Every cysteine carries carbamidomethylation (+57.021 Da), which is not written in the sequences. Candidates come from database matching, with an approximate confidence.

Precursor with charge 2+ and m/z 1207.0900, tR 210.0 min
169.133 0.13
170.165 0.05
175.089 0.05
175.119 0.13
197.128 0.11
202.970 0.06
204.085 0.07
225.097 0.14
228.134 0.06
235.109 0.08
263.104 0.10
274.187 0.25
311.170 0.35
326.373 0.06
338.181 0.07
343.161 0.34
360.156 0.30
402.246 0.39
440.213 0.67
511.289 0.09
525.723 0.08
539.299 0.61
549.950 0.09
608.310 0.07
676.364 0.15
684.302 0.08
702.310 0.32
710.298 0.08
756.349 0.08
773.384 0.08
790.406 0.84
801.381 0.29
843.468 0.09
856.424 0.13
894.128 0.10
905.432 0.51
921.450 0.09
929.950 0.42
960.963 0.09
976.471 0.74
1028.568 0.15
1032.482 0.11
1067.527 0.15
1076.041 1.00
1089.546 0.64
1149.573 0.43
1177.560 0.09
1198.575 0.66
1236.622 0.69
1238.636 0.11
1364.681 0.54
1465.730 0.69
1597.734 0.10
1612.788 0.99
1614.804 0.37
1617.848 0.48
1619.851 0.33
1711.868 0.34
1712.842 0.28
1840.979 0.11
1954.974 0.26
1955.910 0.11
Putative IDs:
  DFPVNEVFTQFLADNHHQVR (prob. 99%)
Mods: none
Theoretical neutral mass: 2412.1611 Da
Mass error: +1.8 ppm
Matched intensity: 71%
Cleavages seen: 16 of 19
From protein: Serine-protein kinase ATM (ATM, Q13315)
Organism: Homo sapiens
Observed mass: 2412.165 Da
Fragment assignments:
ion	m/z
int(PV-CO)	169.133
y1	175.119
int(PV)	197.128
int(QV)	228.134
a2	235.109
b2	263.104
y2	274.187
int(PVN)	311.170
int(VNE)	343.161
b3	360.156
y3	402.246
int(PVNE)	440.213
y5	676.364
b6-H2O	684.302
b6	702.310
y6-NH3	773.384
y6	790.406
b7	801.381
y7	905.432
y8	976.471
y18-NH3 2+	1067.527
y18 2+	1076.041
y9	1089.546
y19 2+	1149.573
b10	1177.560
p-NH3 2+	1198.575
y10	1236.622
y11	1364.681
y12	1465.730
y13	1612.788
y14	1711.868

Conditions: Sample organism: Homo sapiens. Digestion enzyme: trypsin. The data were collected using HCD fragmentation.